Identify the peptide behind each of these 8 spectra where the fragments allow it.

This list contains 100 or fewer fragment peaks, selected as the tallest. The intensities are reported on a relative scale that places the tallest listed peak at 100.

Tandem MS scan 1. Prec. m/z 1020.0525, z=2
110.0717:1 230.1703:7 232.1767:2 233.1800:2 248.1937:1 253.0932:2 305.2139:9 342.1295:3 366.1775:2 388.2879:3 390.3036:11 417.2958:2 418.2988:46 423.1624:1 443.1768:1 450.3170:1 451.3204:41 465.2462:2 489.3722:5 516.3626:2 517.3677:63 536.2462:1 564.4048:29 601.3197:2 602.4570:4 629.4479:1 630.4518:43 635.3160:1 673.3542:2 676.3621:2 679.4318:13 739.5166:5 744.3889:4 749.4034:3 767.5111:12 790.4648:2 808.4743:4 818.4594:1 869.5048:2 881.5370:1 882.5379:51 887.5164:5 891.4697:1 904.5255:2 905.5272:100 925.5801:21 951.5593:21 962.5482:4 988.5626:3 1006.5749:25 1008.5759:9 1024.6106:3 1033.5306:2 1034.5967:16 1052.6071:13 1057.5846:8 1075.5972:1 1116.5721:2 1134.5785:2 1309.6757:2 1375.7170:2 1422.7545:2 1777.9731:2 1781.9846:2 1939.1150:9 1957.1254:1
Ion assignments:
- 451.32: y1
- 564.40: y2
- 679.43: y3
- 808.47: y4
- 905.53: y5
- 1006.57: y6
- 418.30: b1
- 517.37: b2
- 630.45: b3
- 767.51: b4
- 882.54: b5
- 1033.53: b6
- 1134.58: b7
- 790.46: y4-H2O
- 887.52: y5-H2O
- 988.56: y6-H2O
- 1116.57: b7-H2O
- 390.30: a1
- 489.37: a2
- 602.46: a3
- 739.52: a4
- 253.09: HD internal
- 342.13: PED internal
- 366.18: IHD internal
- 443.18: TPED internal
- 465.25: VIHD internal
- 110.07: Imm-H
- 305.21: cleaved tag
Candidates: {"[+304.2071]-LVIHDC[+47.9847]TPEDIK[+304.2071]": "weak"}

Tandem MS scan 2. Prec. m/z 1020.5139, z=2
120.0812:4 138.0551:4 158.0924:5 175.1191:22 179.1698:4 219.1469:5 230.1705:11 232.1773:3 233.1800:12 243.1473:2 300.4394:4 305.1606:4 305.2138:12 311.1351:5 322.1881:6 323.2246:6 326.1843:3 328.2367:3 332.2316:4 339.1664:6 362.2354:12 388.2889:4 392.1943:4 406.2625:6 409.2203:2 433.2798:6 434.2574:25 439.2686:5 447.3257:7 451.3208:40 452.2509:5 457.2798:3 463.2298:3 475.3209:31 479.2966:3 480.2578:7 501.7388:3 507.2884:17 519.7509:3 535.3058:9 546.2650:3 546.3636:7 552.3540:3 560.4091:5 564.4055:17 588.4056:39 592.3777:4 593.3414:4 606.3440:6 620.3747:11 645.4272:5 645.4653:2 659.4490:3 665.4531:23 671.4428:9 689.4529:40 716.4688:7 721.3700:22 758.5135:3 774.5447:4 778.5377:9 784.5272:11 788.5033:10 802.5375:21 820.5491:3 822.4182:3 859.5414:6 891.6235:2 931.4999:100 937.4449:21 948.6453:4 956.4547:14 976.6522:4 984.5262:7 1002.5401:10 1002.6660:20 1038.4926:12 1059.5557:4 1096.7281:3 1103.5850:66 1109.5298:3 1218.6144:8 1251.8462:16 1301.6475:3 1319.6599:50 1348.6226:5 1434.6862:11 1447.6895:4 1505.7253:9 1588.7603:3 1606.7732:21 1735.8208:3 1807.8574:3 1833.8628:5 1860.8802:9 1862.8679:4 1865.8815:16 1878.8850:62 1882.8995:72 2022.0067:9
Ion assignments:
- 175.12: y1
- 322.19: y2
- 409.22: y3
- 480.26: y4
- 593.34: y5
- 931.50: y8
- 1002.54: y9
- 1103.59: y10
- 1218.61: y11
- 1319.66: y12
- 1434.69: y13
- 1505.73: y14
- 1606.77: y15
- 434.26: b1
- 535.31: b2
- 606.34: b3
- 721.37: b4
- 822.42: b5
- 937.44: b6
- 1038.49: b7
- 1109.53: b8
- 1348.62: b10
- 1447.69: b11
- 158.09: y1-NH3
- 305.16: y2-NH3
- 392.19: y3-NH3
- 463.23: y4-NH3
- 984.53: y9-H2O
- 1301.65: y12-H2O
- 1588.76: y15-H2O
- 406.26: a1
- 311.14: AE(-h2o)Q internal
- 339.17: E(-h2o)QV internal
- 452.25: E(-h2o)QVI internal
- 120.08: Imm-F
- 305.21: cleaved tag
Candidates: {"(tmtpro)-ETADTDTAE(-h2o)QVIASFR": "strong"}
Monoisotopic mass: 2039.0132 Da
Explained intensity: 42%
Bond coverage: 14 of 15

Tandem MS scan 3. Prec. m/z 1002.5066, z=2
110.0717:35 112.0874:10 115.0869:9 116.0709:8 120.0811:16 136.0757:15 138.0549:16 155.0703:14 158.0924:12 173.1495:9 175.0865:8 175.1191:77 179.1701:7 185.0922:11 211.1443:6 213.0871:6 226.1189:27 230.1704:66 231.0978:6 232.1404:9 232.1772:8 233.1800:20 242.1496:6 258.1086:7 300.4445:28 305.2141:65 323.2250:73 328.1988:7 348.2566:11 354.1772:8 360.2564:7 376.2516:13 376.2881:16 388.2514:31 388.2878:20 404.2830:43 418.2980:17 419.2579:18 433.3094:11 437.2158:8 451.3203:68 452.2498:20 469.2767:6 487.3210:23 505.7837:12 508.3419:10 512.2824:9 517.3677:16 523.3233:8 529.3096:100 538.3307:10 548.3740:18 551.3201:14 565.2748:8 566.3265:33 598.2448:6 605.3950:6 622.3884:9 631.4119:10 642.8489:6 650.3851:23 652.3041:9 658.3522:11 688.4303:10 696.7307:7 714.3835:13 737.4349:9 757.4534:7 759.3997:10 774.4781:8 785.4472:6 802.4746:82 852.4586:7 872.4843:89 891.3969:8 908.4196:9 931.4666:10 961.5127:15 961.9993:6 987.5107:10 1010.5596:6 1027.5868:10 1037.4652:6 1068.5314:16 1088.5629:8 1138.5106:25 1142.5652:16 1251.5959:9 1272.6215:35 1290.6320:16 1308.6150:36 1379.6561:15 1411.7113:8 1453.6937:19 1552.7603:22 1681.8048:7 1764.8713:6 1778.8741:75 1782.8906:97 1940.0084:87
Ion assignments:
- 175.12: y1
- 232.14: y2
- 529.31: y5
- 658.35: y6
- 759.40: y7
- 872.48: y8
- 987.51: y9
- 1088.56: y10
- 1290.63: y11
- 1453.69: y12
- 1552.76: y13
- 452.25: b1
- 551.32: b2
- 714.38: b3
- 158.09: y1-NH3
- 328.20: y3-NH3
- 512.28: y5-NH3
- 1272.62: y11-H2O
- 487.32: b2-CH4SO
- 650.39: b3-CH4SO
- 852.46: b4-CH4SO
- 1068.53: b6-CH4SO
- 1411.71: b9-CH4SO
- 523.32: a2
- 112.09: Imm-R-NH3
- 136.08: Imm-Y
- 305.21: cleaved tag
Candidates: {"(tmtpro)-M(ox)VYW(ox)TDITEPSIGR": "strong"}
Monoisotopic mass: 2002.9995 Da
Explained intensity: 32%
Bond coverage: 11 of 13

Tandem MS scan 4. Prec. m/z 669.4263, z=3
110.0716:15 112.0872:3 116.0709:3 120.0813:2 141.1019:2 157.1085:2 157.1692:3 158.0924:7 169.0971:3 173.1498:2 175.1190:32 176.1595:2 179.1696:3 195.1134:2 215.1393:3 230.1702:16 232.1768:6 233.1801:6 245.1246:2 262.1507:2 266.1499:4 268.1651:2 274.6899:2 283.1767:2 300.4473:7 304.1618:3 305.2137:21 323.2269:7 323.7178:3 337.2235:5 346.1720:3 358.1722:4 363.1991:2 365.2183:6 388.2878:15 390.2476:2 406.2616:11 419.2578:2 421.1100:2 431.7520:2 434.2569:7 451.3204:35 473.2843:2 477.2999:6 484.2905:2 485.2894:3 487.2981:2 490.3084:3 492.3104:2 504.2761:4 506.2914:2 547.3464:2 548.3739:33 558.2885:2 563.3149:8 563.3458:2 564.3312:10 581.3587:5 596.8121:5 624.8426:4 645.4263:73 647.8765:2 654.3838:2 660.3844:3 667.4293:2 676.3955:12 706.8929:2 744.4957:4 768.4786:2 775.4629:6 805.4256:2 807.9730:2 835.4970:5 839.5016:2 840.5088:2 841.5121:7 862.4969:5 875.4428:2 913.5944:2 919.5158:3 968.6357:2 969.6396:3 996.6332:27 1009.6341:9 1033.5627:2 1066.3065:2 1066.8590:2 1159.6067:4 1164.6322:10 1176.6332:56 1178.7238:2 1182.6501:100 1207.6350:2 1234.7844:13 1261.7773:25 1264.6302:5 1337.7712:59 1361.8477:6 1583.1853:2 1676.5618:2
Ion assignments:
- 451.32: y1
- 548.37: y2
- 274.69: y2++
- 645.43: y3
- 744.50: y4
- 1009.63: y7
- 406.26: b1
- 477.30: b2
- 564.33: b3
- 996.63: b4
- 547.35: b5++
- 1261.78: b7
- 490.31: b4-NH3++
- 968.64: a4
- 266.15: PPA internal
- 268.17: PAV internal
- 365.22: PPAV internal
- 305.21: cleaved tag
- 969.64: a4 isotope
Candidates: {"(tmtpro)-TASK(tmtpro)PPAVPPK(tmtpro) picked at isotope +1": "very strong"}
Monoisotopic mass: 2004.2553 Da
Explained intensity: 33%
Bond coverage: 9 of 10

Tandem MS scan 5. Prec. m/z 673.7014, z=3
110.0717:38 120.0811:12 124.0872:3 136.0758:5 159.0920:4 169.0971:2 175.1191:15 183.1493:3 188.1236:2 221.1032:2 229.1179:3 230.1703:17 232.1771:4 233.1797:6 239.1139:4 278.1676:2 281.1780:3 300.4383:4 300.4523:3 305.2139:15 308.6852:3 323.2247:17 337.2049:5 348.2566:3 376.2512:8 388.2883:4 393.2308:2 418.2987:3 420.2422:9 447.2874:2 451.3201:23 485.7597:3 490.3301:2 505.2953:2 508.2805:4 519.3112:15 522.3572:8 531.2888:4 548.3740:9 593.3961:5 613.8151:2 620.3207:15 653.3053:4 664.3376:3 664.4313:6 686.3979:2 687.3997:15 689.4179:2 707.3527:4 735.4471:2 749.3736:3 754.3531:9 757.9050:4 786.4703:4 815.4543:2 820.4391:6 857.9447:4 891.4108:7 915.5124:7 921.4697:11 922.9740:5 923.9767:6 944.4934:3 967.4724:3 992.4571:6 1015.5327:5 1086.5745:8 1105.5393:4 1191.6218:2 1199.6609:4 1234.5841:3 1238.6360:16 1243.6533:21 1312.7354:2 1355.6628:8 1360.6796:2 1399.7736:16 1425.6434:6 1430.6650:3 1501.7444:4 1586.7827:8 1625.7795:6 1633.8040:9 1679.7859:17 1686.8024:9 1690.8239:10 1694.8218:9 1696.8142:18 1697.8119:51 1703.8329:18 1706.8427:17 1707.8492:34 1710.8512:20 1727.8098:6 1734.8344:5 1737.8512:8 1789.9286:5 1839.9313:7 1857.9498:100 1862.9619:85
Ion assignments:
- 451.32: y1
- 522.36: y2
- 593.40: y3
- 664.43: y4
- 944.49: y6
- 1015.53: y7
- 1086.57: y8
- 1199.66: y9
- 1312.74: y10
- 1399.77: y11
- 757.91: y12++
- 376.25: b1
- 505.30: b2
- 620.32: b3
- 707.35: b4
- 820.44: b5
- 1355.66: b10
- 915.51: b6-H2O
- 348.26: a1
- 305.21: cleaved tag
Candidates: {"(tmtpro)-AEDSLLAAEEAAAK(tmtpro) and a sodium ion in place of a proton (+21.982 Da), position not fixed by the fragments": "weak"}

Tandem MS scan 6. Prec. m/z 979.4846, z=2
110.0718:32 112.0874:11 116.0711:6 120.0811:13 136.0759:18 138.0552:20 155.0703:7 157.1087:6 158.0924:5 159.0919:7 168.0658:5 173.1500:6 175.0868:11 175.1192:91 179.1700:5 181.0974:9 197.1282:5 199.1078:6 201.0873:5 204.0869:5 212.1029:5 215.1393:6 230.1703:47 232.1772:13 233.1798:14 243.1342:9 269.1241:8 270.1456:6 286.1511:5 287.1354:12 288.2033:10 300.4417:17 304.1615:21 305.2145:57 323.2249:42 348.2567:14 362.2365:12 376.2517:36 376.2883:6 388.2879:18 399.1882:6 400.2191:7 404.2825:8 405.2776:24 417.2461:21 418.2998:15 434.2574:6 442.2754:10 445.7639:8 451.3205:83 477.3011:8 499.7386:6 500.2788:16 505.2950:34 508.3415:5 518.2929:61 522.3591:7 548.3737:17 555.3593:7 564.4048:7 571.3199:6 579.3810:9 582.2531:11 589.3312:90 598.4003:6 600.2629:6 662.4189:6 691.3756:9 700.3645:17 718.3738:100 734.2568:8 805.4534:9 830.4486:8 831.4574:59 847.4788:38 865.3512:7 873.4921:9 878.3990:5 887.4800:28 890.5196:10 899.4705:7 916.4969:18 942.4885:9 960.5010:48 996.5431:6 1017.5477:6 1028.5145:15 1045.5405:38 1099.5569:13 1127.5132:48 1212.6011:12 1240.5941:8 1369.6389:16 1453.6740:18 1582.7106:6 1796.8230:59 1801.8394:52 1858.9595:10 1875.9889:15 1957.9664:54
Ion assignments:
- 175.12: y1
- 304.16: y2
- 417.25: y3
- 518.29: y4
- 589.33: y5
- 718.37: y6
- 831.46: y7
- 960.50: y8
- 1453.67: y11
- 1582.71: y12
- 376.25: b1
- 505.30: b2
- 691.38: b3
- 847.48: b4
- 1127.51: b6
- 1240.59: b7
- 1369.64: b8
- 157.11: y1-H2O
- 158.09: y1-NH3
- 286.15: y2-H2O
- 287.14: y2-NH3
- 400.22: y3-NH3
- 500.28: y4-H2O
- 571.32: y5-H2O
- 700.36: y6-H2O
- 942.49: y8-H2O
- 830.45: b4-NH3
- 348.26: a1
- 477.30: a2
- 1212.60: a7
- 1957.97: prec
- 197.13: TL-H2O internal
- 201.09: EA internal
- 215.14: TL internal
- 243.13: EI internal
- 112.09: Imm-R-NH3
- 159.09: Imm-W
- 305.21: cleaved tag
Candidates: {"[+304.2071]-AEWRC[+47.9847]EIEATLER": "weak"}

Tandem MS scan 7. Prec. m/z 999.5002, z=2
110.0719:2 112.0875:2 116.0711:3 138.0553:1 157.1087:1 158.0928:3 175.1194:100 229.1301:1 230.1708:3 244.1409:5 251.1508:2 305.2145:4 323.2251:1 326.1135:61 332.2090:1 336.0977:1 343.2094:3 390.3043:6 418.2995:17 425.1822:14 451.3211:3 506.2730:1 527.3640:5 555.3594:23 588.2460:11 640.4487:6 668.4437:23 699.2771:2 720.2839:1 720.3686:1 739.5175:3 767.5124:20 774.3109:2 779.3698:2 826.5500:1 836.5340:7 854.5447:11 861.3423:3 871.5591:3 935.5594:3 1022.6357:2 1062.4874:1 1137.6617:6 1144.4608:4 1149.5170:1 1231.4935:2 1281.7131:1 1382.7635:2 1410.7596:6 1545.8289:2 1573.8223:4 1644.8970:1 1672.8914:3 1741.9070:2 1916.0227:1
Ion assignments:
- 175.12: y1
- 326.11: y2
- 425.18: y3
- 588.25: y4
- 774.31: y6
- 861.34: y7
- 1144.46: y10
- 1231.49: y11
- 418.30: b1
- 555.36: b2
- 668.44: b3
- 767.51: b4
- 854.54: b5
- 1022.64: b7
- 1137.66: b8
- 1281.71: b10
- 1410.76: b11
- 1573.82: b12
- 1672.89: b13
- 157.11: y1-H2O
- 158.09: y1-NH3
- 699.28: y5-H2O
- 836.53: b5-H2O
- 390.30: a1
- 527.36: a2
- 640.45: a3
- 739.52: a4
- 826.55: a5
- 1382.76: a11
- 1545.83: a12
- 1644.90: a13
- 251.15: HL internal
- 110.07: Imm-H
- 112.09: Imm-R-NH3
- 305.21: cleaved tag
Candidates: {"[+304.2071]-LHLVSPADSGEYVC[+47.9847]R": "weak"}

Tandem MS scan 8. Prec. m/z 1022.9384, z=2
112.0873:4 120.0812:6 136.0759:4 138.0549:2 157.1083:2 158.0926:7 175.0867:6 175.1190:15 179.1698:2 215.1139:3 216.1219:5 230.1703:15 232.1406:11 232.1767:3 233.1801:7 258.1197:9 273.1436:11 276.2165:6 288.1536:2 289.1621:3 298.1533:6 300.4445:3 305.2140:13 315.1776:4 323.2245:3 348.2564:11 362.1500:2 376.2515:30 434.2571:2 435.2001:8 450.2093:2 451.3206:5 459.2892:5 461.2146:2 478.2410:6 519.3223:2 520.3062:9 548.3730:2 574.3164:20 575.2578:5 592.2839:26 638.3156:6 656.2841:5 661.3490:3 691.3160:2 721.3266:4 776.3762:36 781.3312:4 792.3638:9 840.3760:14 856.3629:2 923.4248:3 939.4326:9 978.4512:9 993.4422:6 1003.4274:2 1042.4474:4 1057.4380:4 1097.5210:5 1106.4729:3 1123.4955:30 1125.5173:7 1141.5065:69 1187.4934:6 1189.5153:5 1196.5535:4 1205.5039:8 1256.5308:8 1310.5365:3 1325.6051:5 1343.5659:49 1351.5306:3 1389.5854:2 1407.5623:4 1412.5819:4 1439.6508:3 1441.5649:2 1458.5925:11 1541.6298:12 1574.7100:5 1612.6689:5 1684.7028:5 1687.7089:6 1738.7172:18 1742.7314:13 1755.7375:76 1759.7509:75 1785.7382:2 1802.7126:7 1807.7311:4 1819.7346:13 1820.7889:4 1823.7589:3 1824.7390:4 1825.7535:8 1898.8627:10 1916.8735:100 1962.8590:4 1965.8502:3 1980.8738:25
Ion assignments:
- 175.12: y1
- 232.14: y2
- 656.28: y5
- 1003.43: y8
- 376.25: b1
- 856.36: b5
- 1042.45: b6
- 1189.52: b7
- 1389.59: b9
- 157.11: y1-H2O
- 158.09: y1-NH3
- 215.11: y2-NH3
- 315.18: y3-CH4SO
- 362.15: y3-NH3
- 478.24: y4-CH4SO
- 592.28: y5-CH4SO
- 721.33: y6-CH4SO
- 792.36: y7-CH4SO
- 939.43: y8-CH4SO
- 1125.52: y9-CH4SO
- 348.26: a1
- 112.09: Imm-R-NH3
- 120.08: Imm-F
- 136.08: Imm-Y
- 305.21: cleaved tag
Candidates: {"(tmtpro)-AM(diox)DSDWFAENYM(ox)GR": "very weak", "(tmtpro)-AMDSDW(diox)FAENYM(ox)GR": "very weak"}

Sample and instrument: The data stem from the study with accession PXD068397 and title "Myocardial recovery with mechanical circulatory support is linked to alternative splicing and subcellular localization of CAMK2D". Biological source: Homo sapiens. Protein digestion was performed with trypsin. Recorded on Q Exactive HF-X. The software merged each recognised isotope cluster into one peak at charge 1.